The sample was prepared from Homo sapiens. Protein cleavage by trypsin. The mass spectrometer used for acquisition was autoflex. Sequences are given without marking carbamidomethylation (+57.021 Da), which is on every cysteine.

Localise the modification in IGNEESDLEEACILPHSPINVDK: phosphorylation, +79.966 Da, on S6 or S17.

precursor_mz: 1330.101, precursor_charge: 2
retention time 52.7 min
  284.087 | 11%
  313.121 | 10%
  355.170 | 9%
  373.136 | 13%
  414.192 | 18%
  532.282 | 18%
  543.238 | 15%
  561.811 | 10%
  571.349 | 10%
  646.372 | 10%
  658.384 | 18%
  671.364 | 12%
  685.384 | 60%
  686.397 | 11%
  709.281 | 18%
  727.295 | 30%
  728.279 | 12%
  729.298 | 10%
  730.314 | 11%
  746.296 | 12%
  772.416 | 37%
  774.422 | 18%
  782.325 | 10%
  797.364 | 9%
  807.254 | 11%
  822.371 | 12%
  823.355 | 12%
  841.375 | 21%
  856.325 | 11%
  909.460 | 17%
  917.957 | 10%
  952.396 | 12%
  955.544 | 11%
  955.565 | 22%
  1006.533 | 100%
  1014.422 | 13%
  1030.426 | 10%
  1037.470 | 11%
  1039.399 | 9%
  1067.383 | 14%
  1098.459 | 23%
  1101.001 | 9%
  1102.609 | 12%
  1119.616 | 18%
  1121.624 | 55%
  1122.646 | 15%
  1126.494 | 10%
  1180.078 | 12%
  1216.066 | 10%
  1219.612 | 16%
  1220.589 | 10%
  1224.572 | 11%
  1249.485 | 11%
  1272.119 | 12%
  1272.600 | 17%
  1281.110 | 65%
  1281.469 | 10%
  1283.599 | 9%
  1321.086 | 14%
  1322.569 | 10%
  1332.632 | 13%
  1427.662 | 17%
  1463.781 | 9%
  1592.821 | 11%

It is on S6, making the peptide IGNEES(+79.97)DLEEACILPHSPINVDK. Ion evidence (y7 at 772.416, y9 at 1006.533 and y10 at 1119.616) fits S6, not S17.

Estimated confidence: 99%
What each peak is:
m/z 1006.533: y9
m/z 1281.110: p-H3PO4^2+
m/z 685.384: y6
m/z 772.416: y7
m/z 727.295: b7-H3PO4
m/z 1098.459: b10-H3PO4
m/z 532.282: PHSPI internal
m/z 414.192: b4
m/z 1119.616: y10
m/z 909.460: y16-NH3^2+
m/z 543.238: b5
m/z 1067.383: b9
m/z 1321.086: p-H2O^2+
m/z 373.136: NEE internal
m/z 1102.609: y10-NH3
m/z 807.254: b7-H2O
m/z 1224.572: y22-H3PO4^2+
m/z 1249.485: b11-H2O
m/z 1592.821: y14
m/z 917.957: y16^2+
m/z 1463.781: y13
m/z 1039.399: a9
m/z 1101.001: b20-H3PO4^2+